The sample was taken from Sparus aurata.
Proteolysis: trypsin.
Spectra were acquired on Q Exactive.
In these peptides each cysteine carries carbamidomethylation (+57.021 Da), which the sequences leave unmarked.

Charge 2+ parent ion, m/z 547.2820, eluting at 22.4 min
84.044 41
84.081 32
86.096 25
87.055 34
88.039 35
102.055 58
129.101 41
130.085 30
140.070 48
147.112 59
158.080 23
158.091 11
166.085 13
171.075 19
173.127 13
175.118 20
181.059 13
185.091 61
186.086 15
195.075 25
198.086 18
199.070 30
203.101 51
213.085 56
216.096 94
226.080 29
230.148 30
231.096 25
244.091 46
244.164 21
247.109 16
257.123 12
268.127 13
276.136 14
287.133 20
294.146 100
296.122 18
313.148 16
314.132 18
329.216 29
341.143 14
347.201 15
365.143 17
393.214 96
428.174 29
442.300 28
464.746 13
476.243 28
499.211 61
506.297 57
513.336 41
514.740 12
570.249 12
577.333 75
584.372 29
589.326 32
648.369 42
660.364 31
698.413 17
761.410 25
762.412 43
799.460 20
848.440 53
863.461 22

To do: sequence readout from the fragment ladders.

The precursor at m/z 547.2820 with charge 2+ has a neutral mass of 1092.549 Da.

With water plus a proton (19.018) as the starting point, the y ladder from the C-terminus reads:
y1 147.112: +128.094 = K
y2 294.146: +147.034 = M(+15.99)
y3 393.214: +99.068 = V
y4 506.297: +113.083 = L/I
y5 577.333: +71.036 = A
y6 648.369: +71.036 = A
y7 762.412: +114.043 = N
y8 863.461: +101.049 = T
Final y -> MH+: 230.10 = maybe E + T, or M + V; order not shown

What the steps support is <230.10>TNAALVM[Oxidation]K; they leave the rest open. I and L are not distinguished.

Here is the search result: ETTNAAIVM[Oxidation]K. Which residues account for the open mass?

230.10 Da is ET, whose residues add up to 230.090.
Calculated mass 1092.549 Da; observed 1092.549 Da.

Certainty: confident
Peak identities: {"84.044": "E-18 immonium", "84.081": "K-17 immonium", "86.096": "L/I immonium", "87.055": "N immonium", "102.055": "a1", "129.101": "y1-18", "130.085": "y1-17", "147.112": "y1", "158.091": "internal NA-28", "186.086": "internal NA", "198.086": "internal TN-18", "203.101": "a2", "213.085": "b2-18", "216.096": "internal TN", "230.148": "y2-64", "231.096": "b2", "247.109": "internal VM[Oxidation]", "257.123": "internal NAA", "276.136": "y2-18", "287.133": "internal TNA", "294.146": "y2", "314.132": "b3-18", "329.216": "y3-64", "393.214": "y3", "428.174": "b4-18", "442.300": "y4-64", "499.211": "b5-18", "506.297": "y4", "513.336": "y5-64", "570.249": "b6-18", "577.333": "y5", "584.372": "y6-64", "648.369": "y6", "698.413": "y7-64", "762.412": "y7", "799.460": "y8-64", "863.461": "y8"}
Likely interfering peptide: NESTAIETAR, charge 2, m/z 546.27; its peaks: y1 175.118, b2 244.091, y3 347.201, y4 476.243, y5 589.326, y6 660.364, y7 761.410, y8 848.440